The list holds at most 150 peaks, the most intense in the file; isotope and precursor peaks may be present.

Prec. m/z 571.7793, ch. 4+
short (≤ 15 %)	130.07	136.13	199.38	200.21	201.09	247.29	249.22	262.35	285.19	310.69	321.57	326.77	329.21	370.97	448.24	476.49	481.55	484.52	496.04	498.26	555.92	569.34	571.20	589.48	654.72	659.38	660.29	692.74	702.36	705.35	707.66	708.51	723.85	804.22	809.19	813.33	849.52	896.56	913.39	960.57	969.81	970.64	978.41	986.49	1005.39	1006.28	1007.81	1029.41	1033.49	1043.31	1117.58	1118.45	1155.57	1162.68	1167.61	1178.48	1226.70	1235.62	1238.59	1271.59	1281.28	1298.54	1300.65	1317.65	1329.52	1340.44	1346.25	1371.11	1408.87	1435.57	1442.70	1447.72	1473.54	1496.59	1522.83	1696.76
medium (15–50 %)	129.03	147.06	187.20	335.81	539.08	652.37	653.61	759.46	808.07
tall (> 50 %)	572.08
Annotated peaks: y1 147.06, y5 589.48, y6 702.36, y7 849.52, y8 986.49, y9 1117.58, y11 1317.65, y11(2+) 659.38, y12(2+) 723.85, y13(2+) 759.46, y14(2+) 808.07, y14(3+) 539.08, b5 569.34, b5(2+) 285.19, b6(2+) 335.81, b9(2+) 484.52, b11 1167.61, b12 1298.54, b16(2+) 913.39, b18(2+) 1005.39, y1-18 129.03, y3-17 329.21, y11-17 1300.65, b6-18 652.37, y9 isotope 1118.45
Sequences that fit:
* SHRGMTPAEAEMHFLENAKK (99%)
Modified residues: none
Formula: C97H154N30O30S2
Theoretical neutral mass: 2283.0889 Da
Explained intensity: 38%
Backbone bonds with an ion: 13 of 19
Observed mass: 2283.088 Da

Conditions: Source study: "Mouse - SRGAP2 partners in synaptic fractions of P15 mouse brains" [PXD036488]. The sample is from Mus musculus. Conditions of this sample: strain: Swiss; material: brain synaptic membrane fraction; time: postnatal day 15; extract: co-immunoprecipitation, on-bead tryptic digest. The peptides result from digestion with trypsin. The instrument was Orbitrap Fusion, and the fragmentation method was HCD. Fragment tolerance: 0.5 m/z.